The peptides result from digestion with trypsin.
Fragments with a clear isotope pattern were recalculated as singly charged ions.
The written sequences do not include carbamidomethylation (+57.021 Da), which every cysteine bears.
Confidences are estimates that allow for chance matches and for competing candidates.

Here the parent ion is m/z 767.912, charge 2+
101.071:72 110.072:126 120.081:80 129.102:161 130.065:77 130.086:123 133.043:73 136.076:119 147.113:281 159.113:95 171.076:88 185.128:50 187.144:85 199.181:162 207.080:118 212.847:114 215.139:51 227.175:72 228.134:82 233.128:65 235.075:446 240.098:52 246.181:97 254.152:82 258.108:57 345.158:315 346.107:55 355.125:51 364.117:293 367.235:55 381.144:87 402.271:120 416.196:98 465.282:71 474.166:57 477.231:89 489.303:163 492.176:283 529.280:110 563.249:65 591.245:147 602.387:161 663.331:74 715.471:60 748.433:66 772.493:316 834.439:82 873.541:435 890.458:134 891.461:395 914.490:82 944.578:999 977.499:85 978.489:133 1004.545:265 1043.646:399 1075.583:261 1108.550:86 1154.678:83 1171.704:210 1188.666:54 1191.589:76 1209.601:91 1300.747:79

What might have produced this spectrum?
M[+15.9949]SEQVATGLLSGVVK [confident, 99%]

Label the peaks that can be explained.
imm. Q: 101.071
y1-H2O+: 129.102
y1-NH3+: 130.086
y1+: 147.113
b2-CH4SO+: 171.076
LL-CO internal: 199.181
a2+: 207.080
LL internal: 227.175
QV internal: 228.134
b2+: 235.075
EQ-H2O internal: 240.098
y2+: 246.181
EQ internal: 258.108
b3-H2O+: 346.107
b3+: 364.117
y4+: 402.271
b4-H2O+: 474.166
y5+: 489.303
b4+: 492.176
a5+: 563.249
b5+: 591.245
y6+: 602.387
y7+: 715.471
y8+: 772.493
y9+: 873.541
y10+: 944.578
y11+: 1043.646
y12-NH3+: 1154.678
y12+: 1171.704
y13+: 1300.747